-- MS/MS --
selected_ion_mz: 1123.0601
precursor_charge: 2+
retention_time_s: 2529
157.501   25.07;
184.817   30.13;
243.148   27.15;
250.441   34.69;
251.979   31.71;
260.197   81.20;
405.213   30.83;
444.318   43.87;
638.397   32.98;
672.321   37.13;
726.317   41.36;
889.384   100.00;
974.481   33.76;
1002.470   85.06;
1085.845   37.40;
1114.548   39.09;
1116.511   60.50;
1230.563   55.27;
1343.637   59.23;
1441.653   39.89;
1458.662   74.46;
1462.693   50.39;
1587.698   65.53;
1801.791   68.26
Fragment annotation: 260.197 = y_2 +LK, 444.318 = y_4 +AL, 726.317 = b_5, 889.384 = b_6 +Y, 1002.470 = b_7 +I, 1116.511 = b_8 +N, 1230.563 = b_9 +N, 1343.637 = b_10 +L, 672.321 = b_10++, 1458.662 = b_11 +D, 1587.698 = b_12 +E, 1801.791 = b_14 +VD, 1114.548 = parent-NH3++
Best candidate: ERYNYYINNLDEVDALLK
How sure: 98%
Precursor mass error: -0.3 ppm | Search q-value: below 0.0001 | Protein's organism: Flavobacterium johnsoniae

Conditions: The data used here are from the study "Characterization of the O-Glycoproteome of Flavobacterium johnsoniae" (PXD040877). The sample was prepared from Flavobacterium johnsoniae UW101. The proteins underwent trypsin digestion. The mass spectrometer used for acquisition was Orbitrap Fusion Lumos.